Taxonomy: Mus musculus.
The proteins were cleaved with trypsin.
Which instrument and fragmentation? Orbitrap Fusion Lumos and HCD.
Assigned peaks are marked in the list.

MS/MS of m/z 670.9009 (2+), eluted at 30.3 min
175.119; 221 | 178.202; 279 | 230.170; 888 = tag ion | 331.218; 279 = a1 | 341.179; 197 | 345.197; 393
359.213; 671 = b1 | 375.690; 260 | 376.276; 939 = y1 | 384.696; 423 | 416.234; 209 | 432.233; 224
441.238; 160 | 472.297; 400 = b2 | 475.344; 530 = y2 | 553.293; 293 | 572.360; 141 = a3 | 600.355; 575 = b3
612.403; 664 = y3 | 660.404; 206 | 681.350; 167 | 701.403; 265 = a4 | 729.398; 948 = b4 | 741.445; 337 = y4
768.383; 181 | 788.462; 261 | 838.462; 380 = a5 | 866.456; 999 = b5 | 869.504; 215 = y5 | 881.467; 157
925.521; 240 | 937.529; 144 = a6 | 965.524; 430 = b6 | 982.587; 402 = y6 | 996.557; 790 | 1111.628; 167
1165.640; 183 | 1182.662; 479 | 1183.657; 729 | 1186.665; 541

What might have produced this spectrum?
(tmt)-EIQEHVK(tmt)
Confidence: 0.95
Other candidates: (tmt)-ELQEHVK(tmt) [0.05]
Leucine and isoleucine cannot be told apart here.
Probable co-eluting peptide: (tmt)-DAHQSLLATR, 2+, precursor 670.88. Ions: 175.12 [y1], 416.23 [b2], 553.29 [b3], 660.40 [y6], 681.35 [b4], 768.38 [b5], 788.46 [y7], 881.47 [b6], 925.52 [y8], 996.56 [y9]